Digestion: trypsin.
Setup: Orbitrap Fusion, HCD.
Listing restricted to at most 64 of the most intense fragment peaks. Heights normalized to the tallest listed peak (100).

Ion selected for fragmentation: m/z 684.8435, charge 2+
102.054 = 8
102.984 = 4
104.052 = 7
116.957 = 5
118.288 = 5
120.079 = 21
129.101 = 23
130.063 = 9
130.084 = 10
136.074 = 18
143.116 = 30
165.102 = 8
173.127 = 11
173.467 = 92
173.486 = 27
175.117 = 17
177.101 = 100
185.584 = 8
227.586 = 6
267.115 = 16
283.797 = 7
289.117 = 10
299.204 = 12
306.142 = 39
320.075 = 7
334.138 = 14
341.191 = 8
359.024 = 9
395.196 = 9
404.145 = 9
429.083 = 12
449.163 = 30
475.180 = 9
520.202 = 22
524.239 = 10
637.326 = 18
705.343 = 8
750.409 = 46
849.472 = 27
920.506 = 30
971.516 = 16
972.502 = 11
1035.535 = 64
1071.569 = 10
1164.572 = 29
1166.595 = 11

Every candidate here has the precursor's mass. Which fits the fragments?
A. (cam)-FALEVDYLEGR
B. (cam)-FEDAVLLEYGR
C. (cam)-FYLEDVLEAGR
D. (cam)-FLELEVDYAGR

B = (cam)-FEDAVLLEYGR.

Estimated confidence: 0.85
Identified fragments: [(175.117, "y1"), (395.196, "y3"), (524.239, "y4"), (637.326, "y5"), (750.409, "y6"), (849.472, "y7"), (920.506, "y8"), (1035.535, "y9"), (1164.572, "y10"), (334.138, "b2"), (449.163, "b3"), (520.202, "b4"), (177.101, "a1"), (306.142, "a2"), (102.054, "E immonium"), (120.079, "F immonium"), (136.074, "Y immonium")]